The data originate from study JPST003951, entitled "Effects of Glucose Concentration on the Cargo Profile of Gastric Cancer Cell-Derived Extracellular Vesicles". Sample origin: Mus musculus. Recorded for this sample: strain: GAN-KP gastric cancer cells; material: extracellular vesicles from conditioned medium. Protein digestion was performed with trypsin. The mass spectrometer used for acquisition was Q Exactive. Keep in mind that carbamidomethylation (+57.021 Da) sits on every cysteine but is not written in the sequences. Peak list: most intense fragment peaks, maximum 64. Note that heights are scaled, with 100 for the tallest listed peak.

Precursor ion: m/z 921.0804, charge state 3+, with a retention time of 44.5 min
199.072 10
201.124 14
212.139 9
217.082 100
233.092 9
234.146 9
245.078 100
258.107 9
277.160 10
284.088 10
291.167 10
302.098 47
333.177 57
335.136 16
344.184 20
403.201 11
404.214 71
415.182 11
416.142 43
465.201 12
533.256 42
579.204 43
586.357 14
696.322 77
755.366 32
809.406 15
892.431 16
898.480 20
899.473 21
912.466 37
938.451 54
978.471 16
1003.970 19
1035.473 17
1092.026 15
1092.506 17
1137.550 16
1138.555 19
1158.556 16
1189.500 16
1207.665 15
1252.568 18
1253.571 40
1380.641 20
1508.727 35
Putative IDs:
1) DEGNYLDDALM(ox)KQDAQELYEAGEK | firm
Modified residues: oxidation on M11 | Formula: C116H177N29O47S | Monoisotopic mass: 2760.2072 Da | Bonds covered: 15 of 23 | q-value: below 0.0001 | Source protein: Annexin A4 (Anxa4, P97429)
Ions assigned: 217.08 a2, 245.08 b2, 258.11 int(QE), 284.09 b3-H2O, 302.10 b3, 333.18 y3, 335.14 int(GNY), 404.21 y4, 415.18 int(LDDA), 416.14 b4, 533.26 y5, 579.20 b5, 696.32 y6, 809.41 y7, 938.45 y8, 1035.47 y18^2, 1092.03 y19^2, 1137.55 y10, 1138.56 y10 isotope, 1189.50 b11-CH4SO, 1252.57 y11, 1380.64 y12, 1508.73 y13